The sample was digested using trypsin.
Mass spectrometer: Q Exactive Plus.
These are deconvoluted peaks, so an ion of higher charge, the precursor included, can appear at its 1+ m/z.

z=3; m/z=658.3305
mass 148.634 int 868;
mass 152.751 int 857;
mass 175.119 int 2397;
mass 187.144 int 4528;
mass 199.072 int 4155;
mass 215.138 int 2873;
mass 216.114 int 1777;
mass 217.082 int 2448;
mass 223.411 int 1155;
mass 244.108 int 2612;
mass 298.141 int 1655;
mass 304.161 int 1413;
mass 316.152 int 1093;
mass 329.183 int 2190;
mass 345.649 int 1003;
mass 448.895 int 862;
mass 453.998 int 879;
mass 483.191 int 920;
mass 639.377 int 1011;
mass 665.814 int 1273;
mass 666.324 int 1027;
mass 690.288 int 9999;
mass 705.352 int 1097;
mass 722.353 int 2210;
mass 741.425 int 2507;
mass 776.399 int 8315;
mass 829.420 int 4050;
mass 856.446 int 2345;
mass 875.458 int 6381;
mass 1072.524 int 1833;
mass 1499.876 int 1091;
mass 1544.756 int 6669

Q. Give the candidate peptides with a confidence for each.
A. ESVITIARENGIPC[Carbamidomethyl]EER
Certainty: 0.99
Not ruled out: none

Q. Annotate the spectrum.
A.
175.119 → y1
187.144 → internal IT-CO
199.072 → b2-H2O
215.138 → internal IT
217.082 → b2
298.141 → b3-H2O
304.161 → y2
316.152 → b3
345.649 → y5++
665.814 → y11++
690.288 → y5
722.353 → y12++
829.420 → y14++
1544.756 → y13